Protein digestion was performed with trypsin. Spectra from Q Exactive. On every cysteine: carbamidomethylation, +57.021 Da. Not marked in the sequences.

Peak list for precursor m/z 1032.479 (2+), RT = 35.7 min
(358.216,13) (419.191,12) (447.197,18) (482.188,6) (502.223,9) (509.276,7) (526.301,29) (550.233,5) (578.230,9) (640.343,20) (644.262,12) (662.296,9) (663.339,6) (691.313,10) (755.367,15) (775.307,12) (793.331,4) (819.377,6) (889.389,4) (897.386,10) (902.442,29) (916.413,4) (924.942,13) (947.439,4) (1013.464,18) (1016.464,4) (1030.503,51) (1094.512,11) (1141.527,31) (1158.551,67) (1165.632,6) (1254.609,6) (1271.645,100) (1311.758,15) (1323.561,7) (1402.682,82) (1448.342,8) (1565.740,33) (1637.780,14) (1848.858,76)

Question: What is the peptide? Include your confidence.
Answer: {"NTPDAYMLQQFDNPANPK": "99%"}

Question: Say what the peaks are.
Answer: {"y3": 358.216, "y5": 526.301, "y6": 640.343, "y7": 755.367, "y8": 902.442, "y9": 1030.503, "y10": 1158.551, "y11": 1271.645, "y12": 1402.682, "y13": 1565.740, "y16": 1848.858, "y16^2": 924.942, "b7": 793.331, "y5-NH3": 509.276, "y9-NH3": 1013.464, "y10-NH3": 1141.527, "y11-NH3": 1254.609, "y16-NH3^2": 916.413, "b5-NH3": 482.188, "b6-H2O": 644.262, "b7-H2O": 775.307, "b8-NH3": 889.389, "b9-H2O": 1016.464, "PDAYM internal": 578.230, "PDAYML internal": 691.313}

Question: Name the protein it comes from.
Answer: Cysteine synthase, mitochondrial (OASC, Q43725), residues 246 to 263 (other genes whose proteins hold it: 3).

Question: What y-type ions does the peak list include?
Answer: y3, y5, y6, y7, y8, y9, y10, y11, y12, y13 and y16.

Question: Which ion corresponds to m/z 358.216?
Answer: m/z 358.216 is identified as y3, representing the last 3 residues (NPK), charge 1+.

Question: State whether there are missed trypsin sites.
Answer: None were missed.